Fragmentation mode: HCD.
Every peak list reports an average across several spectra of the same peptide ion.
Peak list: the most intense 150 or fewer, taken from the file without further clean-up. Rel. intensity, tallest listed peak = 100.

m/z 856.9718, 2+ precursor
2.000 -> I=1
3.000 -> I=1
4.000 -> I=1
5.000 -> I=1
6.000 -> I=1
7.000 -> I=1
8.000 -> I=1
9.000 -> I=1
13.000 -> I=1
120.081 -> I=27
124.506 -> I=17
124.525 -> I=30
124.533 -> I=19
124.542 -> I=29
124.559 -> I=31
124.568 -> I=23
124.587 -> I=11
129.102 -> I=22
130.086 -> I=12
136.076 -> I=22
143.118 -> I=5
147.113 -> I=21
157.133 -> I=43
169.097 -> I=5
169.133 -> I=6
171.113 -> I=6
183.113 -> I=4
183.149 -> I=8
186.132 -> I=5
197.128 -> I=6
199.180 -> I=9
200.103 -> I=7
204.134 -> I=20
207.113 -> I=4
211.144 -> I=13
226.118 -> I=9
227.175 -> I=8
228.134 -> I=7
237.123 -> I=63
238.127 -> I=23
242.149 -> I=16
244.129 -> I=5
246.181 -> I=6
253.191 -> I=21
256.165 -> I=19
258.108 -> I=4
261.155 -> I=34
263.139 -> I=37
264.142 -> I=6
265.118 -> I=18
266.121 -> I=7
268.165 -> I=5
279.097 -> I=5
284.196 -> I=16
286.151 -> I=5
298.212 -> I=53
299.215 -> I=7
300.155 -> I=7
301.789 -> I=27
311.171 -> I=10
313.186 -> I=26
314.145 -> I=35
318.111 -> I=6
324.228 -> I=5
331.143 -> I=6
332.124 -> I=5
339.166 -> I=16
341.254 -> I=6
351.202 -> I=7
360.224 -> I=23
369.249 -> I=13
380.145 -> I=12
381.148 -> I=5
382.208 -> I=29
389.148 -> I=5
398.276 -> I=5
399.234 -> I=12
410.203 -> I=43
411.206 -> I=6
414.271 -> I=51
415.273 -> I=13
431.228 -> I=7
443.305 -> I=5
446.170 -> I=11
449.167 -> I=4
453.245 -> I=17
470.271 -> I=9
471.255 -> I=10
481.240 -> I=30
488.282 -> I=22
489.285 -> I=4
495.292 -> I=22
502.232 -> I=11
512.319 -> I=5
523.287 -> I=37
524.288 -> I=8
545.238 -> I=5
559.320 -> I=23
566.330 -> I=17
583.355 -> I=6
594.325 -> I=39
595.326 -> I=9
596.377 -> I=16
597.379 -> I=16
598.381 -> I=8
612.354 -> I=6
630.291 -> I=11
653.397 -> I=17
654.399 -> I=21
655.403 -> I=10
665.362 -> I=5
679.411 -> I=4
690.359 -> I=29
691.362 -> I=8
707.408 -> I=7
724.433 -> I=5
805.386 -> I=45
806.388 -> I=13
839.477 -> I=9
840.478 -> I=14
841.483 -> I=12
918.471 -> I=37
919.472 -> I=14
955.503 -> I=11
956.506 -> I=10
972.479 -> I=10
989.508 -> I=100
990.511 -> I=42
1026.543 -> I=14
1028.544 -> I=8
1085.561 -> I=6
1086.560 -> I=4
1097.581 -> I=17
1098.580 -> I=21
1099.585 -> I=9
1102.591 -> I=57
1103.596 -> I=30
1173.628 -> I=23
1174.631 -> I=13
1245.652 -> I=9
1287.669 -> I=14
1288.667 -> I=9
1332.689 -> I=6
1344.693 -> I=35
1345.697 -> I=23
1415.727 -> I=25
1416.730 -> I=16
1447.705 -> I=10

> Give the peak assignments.
y1 +K at 147.113, y2 +N at 261.155, y3 +V at 360.224, y4 +Q at 488.282, y5 +A at 559.320, y6 +M at 690.359, y7 +D at 805.386, y8 +I at 918.471, y9 +A at 989.508, y10 +I at 1102.591, y11 +A at 1173.628, y12 +N at 1287.669, y13 +G at 1344.693, y14 +A at 1415.727, b3 +LAI at 298.212, b4 +A at 369.249, b8 at 724.433, y1-H2O at 129.102, y1-NH3 at 130.086, y2-NH3 at 244.129, y4-H2O at 470.271, y4-NH3 at 471.255, y9-NH3 at 972.479, y10-NH3 at 1085.561, b6-NH3 at 523.287, b7-NH3 at 594.325, b8-NH3 at 707.408, a2 at 157.133, a4 at 341.254, int IAG at 242.149, int AIA at 256.165, int AID at 300.155, int AIAG at 313.186, int AGNA at 314.145, int DMA at 318.111, int MAQ at 331.143, int DMAQ at 446.170, b3 iso1 at 299.215, y4 iso1 at 489.285, b6-NH3 iso1 at 524.288, b7-NH3 iso1 at 595.326, y6 iso1 at 691.362, y7 iso1 at 806.388, y8 iso1 at 919.472, y9 iso1 at 990.511, y10-NH3 iso1 at 1086.560, y10 iso1 at 1103.596, y11 iso1 at 1174.631, y12 iso1 at 1288.667, y13 iso1 at 1345.697, y14 iso1 at 1416.730

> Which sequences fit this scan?
LAIAGNAIAIDMAQVNK (0.99)